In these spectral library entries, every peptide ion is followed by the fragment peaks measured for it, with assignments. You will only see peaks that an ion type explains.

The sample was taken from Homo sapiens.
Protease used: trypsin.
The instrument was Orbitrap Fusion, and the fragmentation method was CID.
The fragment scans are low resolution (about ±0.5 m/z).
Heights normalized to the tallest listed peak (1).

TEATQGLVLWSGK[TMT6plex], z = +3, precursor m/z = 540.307
<pre>
"353.67","0.176" <y4²⁺>
"376.24","0.173" <y1>
"410.33","0.186" <y5²⁺>
"433.27","0.494" <y2>
"434.26","0.068" <y2 isotope>
"457.28","0.161" <b9²⁺>
"459.71","0.166" <y6²⁺>
"520.31","0.561" <y3>
"521.28","0.067" <y3 isotope>
"531.27","0.220" <b5>
"534.32","0.550" <parent-H2O³⁺>
"544.86","0.071" <y8²⁺>
"550.39","0.530" <b10²⁺>
"584.92","0.128" <b11-H2O²⁺>
"593.89","1.000" <b11²⁺>
"613.34","0.154" <b12-H2O²⁺>
"622.39","0.197" <b12²⁺>
"695.11","0.082" <y11²⁺>
"701.29","0.184" <b7>
"706.35","0.191" <y4>
"800.31","0.222" <b8>
"801.28","0.067" <b8 isotope>
"913.43","0.242" <b9>
"914.44","0.089" <b9 isotope>
</pre>
Assignment confidence: very strong

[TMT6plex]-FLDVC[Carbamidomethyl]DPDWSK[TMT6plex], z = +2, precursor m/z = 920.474
<pre>
"376.18","0.101" <y1>
"490.29","0.081" <b2>
"605.29","0.355" <b3>
"649.40","0.481" <y3>
"704.38","0.088" <b4>
"861.44","1.000" <y5>
"862.46","0.120" <y5 isotope>
"911.38","0.073" <parent-H2O²⁺>
"979.43","0.966" <b6>
"980.54","0.089" <b6 isotope>
"1119.38","0.123" <y7-NH3>
"1136.51","0.152" <y7>
"1191.53","0.384" <b8>
"1192.53","0.116" <b8 isotope>
"1235.51","0.247" <y8>
"1350.57","0.108" <y9>
</pre>
Assignment confidence: very strong